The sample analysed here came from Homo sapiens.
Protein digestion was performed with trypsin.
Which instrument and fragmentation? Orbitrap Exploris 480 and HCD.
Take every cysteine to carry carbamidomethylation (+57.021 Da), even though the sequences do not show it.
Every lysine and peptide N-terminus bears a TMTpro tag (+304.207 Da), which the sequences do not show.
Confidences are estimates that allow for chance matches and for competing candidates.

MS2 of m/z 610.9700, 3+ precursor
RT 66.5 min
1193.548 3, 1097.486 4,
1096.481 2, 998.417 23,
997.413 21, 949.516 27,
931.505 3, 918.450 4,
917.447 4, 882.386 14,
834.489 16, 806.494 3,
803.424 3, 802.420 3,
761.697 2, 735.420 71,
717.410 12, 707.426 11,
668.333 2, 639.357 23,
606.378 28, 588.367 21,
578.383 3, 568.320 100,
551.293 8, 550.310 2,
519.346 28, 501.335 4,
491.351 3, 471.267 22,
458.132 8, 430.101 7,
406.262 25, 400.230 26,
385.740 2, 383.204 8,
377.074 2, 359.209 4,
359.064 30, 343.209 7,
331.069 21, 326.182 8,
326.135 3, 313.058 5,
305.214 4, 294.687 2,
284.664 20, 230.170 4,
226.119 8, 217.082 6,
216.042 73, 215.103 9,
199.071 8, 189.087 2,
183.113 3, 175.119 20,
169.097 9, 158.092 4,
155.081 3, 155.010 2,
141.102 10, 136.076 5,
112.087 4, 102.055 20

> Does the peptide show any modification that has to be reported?
Yes, record phosphorylation on Y7.

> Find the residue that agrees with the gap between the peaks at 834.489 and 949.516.
Peak-to-peak difference 115.027; matches aspartate (D), residue mass 115.027.

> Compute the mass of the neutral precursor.
Neutral mass = 3 × (m/z − 1.00728) = 1829.888 Da.

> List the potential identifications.
TLSEVDY[+79.9663]APAGPAR
Confidence: confident

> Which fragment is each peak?
- 568.320: y6
- 216.042: Imm-Y(ph)
- 735.420: b4
- 359.064: int(DY[+79.9663])
- 606.378: b3
- 519.346: b2
- 949.516: b6
- 400.230: y4
- 406.262: b1
- 998.417: y9 isotope
- 639.357: y7
- 471.267: y5
- 331.069: int(DY[+79.9663]-CO)
- 997.413: y9
- 588.367: b3-H2O
- 284.664: y6^2+
- 175.119: y1
- 102.055: Imm-E
- 834.489: b5
- 882.386: y8
- 717.410: b4-H2O
- 707.426: a4
- 141.102: int(AP-CO)
- 169.097: int(AP)
- 215.103: int(VD)
- 383.204: y4-NH3
- 551.293: y6-NH3
- 326.182: y3-NH3
- 458.132: int(VDY[+79.9663])
- 199.071: int(SE-H2O)
- 226.119: int(PAG)
- 343.209: y3
- 430.101: int(DY[+79.9663]A)
- 217.082: int(SE)
- 136.076: Imm-Y
- 158.092: y1-NH3
- 501.335: b2-H2O
- 112.087: Imm-R-NH3
- 305.214: intact tag
- 806.494: a5
- 931.505: b6-H2O
- 578.383: a3
- 155.081: int(GP)
- 491.351: a2
- 1096.481: y10
- 189.087: int(SE-CO)

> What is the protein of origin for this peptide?
Phosphatidylinositol 3,4,5-trisphosphate 5-phosphatase 2 (INPPL1, O15357), residues 1129 to 1142.

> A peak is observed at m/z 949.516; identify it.
The signal at m/z 949.516 is annotated b6: the first 6 residues (TLSEVD), charge 1+.